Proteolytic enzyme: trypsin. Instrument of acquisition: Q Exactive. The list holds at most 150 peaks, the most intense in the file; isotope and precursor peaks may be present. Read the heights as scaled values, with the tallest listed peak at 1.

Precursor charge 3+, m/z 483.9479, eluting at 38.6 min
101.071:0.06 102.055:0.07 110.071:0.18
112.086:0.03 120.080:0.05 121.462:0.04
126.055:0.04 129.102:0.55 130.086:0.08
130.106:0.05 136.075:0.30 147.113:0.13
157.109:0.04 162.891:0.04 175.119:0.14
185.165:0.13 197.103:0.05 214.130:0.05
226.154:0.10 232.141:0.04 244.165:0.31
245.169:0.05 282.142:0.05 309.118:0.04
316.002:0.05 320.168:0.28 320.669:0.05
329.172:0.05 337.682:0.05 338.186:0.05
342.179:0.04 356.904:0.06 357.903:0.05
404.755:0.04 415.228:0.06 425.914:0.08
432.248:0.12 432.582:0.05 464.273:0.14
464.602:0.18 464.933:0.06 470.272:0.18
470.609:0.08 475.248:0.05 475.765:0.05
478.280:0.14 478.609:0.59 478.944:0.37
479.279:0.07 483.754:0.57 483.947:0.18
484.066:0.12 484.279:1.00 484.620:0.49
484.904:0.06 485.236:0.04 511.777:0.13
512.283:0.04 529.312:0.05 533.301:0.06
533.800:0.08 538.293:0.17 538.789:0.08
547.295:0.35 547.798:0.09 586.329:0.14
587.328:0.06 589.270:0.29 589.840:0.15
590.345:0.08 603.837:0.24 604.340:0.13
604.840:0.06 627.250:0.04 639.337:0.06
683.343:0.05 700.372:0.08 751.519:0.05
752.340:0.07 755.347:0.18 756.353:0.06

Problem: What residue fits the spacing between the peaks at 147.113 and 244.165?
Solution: The residue matching the gap of 97.052 is proline (P), residue mass 97.053.

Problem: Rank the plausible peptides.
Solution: RRNPDSPAKAIPK
Posterior probability: 99%
Alternative assignments: none close

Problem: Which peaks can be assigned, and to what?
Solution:
  147.113 y1
  244.165 y2
  157.109 b2++
  214.130 b3++
  639.337 b5
  320.168 b5++
  511.777 b9++
  547.295 b10++
  603.837 b11++
  129.102 y1-H2O
  130.086 y1-NH3
  226.154 y2-H2O
  538.293 b10-H2O++
  483.947 parent+++
  112.086 imm R-NH3
  130.106 y1-H2O isotope
  245.169 y2 isotope
  320.669 b5++ isotope
  512.283 b9++ isotope
  547.798 b10++ isotope
  604.340 b11++ isotope
  604.840 b11++ 2nd isotope
Probably mixed in: GRPYDYNGPREK, charge 3, m/z 484.57; its peaks: y4 529.312, y5 586.329, b5 589.270, y6 700.372